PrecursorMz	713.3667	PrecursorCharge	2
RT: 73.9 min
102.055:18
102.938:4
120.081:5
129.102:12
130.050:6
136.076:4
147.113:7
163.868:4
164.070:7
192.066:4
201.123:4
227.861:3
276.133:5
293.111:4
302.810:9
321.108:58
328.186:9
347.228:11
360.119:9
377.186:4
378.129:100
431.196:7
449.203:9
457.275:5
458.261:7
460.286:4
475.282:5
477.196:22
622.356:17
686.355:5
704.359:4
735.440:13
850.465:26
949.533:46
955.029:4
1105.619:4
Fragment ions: y1 at 147.113 | y3 at 347.228 | y4 at 475.282 | y5 at 622.356 | y6 at 735.440 | y7 at 850.465 | y8 at 949.533 | y10 at 1105.619 | b1 at 192.066 | b2 at 321.108 | b3 at 378.129 | b4 at 477.196 | y1-18 at 129.102 | y4-18 at 457.275 | y4-17 at 458.261 | b3-18 at 360.119 | a1 at 164.070 | a2 at 293.111 | a4 at 449.203 | precursor-18(2+) at 704.359 | internal TV at 201.123 | internal FQ at 276.133 | internal VDI at 328.186 | Imm-E at 102.055 | Imm-F at 120.081 | Imm-Y at 136.076
Assignment: (fo)-YEGVVDIFQTVK - 0.90
Monoisotopic mass: 1424.7187 Da
Precursor mass error: +0.1 ppm
Share of listed intensity explained: 89%
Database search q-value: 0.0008
Observed mass: 1424.719 Da

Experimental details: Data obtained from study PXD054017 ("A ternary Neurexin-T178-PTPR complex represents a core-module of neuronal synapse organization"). Organisms in this study: Mus musculus and Rattus norvegicus. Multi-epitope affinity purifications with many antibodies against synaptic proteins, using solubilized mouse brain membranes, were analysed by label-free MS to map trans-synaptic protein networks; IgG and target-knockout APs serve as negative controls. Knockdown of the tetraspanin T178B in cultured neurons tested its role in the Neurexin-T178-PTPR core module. Recorded for this sample: genotype: T178B knockdown (shRNA); treatment: affinity purification with anti-PTPRS; method: Q Exactive HF-X, HCD top25. The peptides result from digestion with trypsin.